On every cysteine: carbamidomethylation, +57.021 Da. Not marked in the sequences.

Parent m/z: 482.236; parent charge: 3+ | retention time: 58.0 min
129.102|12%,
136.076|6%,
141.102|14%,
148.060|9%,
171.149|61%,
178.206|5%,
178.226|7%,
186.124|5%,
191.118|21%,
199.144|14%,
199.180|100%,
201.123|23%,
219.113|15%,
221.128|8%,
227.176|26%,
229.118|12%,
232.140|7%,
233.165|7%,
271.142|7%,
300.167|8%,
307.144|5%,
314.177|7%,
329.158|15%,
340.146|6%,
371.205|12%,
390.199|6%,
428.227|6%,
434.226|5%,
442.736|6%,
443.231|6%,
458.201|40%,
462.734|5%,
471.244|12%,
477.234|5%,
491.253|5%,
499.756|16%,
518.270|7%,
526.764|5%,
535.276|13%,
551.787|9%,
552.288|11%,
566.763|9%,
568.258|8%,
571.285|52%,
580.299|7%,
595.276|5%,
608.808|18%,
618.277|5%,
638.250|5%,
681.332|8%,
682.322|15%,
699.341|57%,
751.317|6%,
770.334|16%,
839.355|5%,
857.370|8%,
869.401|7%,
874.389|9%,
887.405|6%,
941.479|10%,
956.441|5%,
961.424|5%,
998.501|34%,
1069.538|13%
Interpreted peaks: 148.06 y1 +E, 390.20 y2 +K[GG], 477.23 y3 +S, 887.41 y7, 199.14 b2 +VV, 869.40 y7-H2O, 171.15 a2
Possible peptides:
* VVDLMAHMASK[GG]E [0.90]
Elemental formula: C60H101N17O20S2 | Backbone bonds with an ion: 5 of 11 | Species: Homo sapiens | Precursor neutral mass: 1443.686 Da | Residues whose order the peaks leave open: D3-M5, A6-A9

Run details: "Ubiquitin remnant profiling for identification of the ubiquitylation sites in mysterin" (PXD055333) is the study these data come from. The sample was obtained from Homo sapiens. The sample: strain: HEK293T; material: cells; genotype: mysterin RING finger mutant (H4014N) overexpression; extract: K-ε-GG ubiquitin remnant peptide enrichment. The digestion used trypsin. Measured on Orbitrap Fusion Lumos (HCD).